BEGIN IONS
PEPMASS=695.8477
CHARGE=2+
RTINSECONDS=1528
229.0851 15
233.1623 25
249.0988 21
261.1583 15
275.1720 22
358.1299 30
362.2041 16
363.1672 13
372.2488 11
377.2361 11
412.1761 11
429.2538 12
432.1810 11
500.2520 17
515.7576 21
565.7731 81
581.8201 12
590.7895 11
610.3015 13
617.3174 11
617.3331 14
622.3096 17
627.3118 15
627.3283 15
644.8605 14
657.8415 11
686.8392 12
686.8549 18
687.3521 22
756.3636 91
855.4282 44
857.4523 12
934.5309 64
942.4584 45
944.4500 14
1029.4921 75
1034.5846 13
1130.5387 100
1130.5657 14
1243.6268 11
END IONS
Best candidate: FITSSVEHDSIR - very strong, 99%
PTMs: none | Formula: C60H95N17O21 | Calculated monoisotopic mass: 1389.6888 Da | Explained intensity: 55% | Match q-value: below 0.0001 | Neutral mass: 1389.681 Da
Interpreted peaks: y(6) at 756.36 | y(7) at 855.43 | y(8) at 942.46 | y(9) at 1029.49 | y(10) at 1130.54 | y(10)++ at 565.77 | y(11) at 1243.63 | y(11)++ at 622.31 | b(2) at 261.16 | b(3) at 362.20 | b(6)-H2O at 617.33 | a(2) at 233.16 | precursor-H2O++ at 686.84

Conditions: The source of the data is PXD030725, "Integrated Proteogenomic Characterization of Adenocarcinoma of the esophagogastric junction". Sample from Homo sapiens. The digesting enzyme was trypsin. Measurements were performed with autoflex as the instrument.